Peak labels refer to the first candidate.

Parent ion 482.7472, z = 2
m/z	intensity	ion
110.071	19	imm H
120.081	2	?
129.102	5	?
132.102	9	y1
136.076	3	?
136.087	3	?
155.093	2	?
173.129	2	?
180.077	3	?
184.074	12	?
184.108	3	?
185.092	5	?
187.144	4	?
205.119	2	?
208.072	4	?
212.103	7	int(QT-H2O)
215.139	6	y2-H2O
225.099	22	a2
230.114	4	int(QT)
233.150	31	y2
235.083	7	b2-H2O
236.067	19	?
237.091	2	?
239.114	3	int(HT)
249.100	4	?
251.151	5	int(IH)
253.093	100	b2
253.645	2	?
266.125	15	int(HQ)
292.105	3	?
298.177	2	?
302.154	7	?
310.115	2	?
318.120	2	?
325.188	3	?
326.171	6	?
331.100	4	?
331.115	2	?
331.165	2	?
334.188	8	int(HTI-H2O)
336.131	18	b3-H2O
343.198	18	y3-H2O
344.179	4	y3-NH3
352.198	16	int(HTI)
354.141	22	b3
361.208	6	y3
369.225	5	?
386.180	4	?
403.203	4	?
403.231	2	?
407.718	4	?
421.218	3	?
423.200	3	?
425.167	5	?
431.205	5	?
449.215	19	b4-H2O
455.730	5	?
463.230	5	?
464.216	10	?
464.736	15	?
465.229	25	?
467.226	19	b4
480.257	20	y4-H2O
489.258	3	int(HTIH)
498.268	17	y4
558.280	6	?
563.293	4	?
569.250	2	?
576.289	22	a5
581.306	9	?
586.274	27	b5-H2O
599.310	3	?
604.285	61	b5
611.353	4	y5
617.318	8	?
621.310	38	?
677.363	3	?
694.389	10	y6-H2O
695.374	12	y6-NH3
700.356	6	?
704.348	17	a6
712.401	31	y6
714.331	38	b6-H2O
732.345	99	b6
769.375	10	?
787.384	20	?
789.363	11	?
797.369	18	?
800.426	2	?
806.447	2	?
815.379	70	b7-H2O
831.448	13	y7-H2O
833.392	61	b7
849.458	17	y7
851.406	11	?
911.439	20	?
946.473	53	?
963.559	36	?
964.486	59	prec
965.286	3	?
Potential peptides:
1) DHTIHQTL - firm
PTMs: none; Elemental formula: C41H65N13O14; Intensity explained: 67%; Bonds covered: 7 of 7; From protein: G-protein coupled receptor 68 (GPR68, Q15743); Location: 16-23; Taxon: Homo sapiens

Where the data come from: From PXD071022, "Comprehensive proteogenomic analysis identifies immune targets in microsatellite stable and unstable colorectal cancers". Sample organism: Homo sapiens. Conditions of this sample: material: primary tumor tissue (colon); clinical group: colorectal adenocarcinoma; extract: HLA class I peptides (W6/32 immunoprecipitation). Digestion enzyme: none used. Acquisition was done on Orbitrap Ascend.